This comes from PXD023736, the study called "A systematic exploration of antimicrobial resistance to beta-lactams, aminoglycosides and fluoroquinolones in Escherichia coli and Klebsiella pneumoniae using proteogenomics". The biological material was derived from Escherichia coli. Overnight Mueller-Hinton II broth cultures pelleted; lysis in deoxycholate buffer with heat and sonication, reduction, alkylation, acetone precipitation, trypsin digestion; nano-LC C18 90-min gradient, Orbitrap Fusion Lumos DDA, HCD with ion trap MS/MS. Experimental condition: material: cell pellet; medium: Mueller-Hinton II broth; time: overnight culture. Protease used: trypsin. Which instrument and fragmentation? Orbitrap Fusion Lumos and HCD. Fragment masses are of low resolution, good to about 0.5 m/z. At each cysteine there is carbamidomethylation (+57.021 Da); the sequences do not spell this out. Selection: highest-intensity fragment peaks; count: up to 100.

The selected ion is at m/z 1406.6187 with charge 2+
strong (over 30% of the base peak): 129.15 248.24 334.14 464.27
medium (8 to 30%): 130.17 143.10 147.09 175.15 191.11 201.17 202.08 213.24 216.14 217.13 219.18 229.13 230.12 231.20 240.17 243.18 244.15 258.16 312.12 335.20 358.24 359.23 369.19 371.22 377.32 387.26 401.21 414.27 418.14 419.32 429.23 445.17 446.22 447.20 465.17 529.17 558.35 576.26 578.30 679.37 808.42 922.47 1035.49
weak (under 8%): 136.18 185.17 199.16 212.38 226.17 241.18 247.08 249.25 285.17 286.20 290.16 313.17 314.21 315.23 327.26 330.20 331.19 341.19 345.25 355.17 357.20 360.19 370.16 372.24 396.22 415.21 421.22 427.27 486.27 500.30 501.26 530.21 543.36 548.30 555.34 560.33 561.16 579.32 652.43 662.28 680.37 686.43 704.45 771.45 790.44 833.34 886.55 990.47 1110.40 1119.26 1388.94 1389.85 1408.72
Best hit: SMDLEQECEQLREELNETNSETK, probability 0.99
PTMs: only the fixed ones
Chemical formula: C111H182N32O49S2
Monoisotopic mass: 2811.2175 Da
Matched intensity: 51%
Protein: DNA-directed RNA polymerase subunit beta' (rpoC, P0A8T8)
Residues: 191-213
Observed mass: 2811.223 Da
Stretches of unproven order: S1-M2, C8-E14
What each peak is: b3 = 334.14, y2 = 248.24, y4 = 464.27, y1-H2O = 129.15, y6 = 679.37, y3-H2O = 359.23, y1 = 147.09, y5 = 578.30, b2 = 219.18, a2 = 191.11, y2-H2O = 230.12, b5 = 576.26, b4 = 447.20, b2-H2O = 201.17, y8 = 922.47, y7 = 808.42, y3 = 377.32, y9 = 1035.49, b5-H2O = 558.35, b4-H2O = 429.23, y4 M+1 = 465.17, y7-H2O = 790.44, y5 M+1 = 579.32, y5-H2O = 560.33, b6 = 704.45, a5 = 548.30, y6 M+1 = 680.37, b7 = 833.34, b6-H2O = 686.43, y16 2+ = 990.47, y6-NH3 = 662.28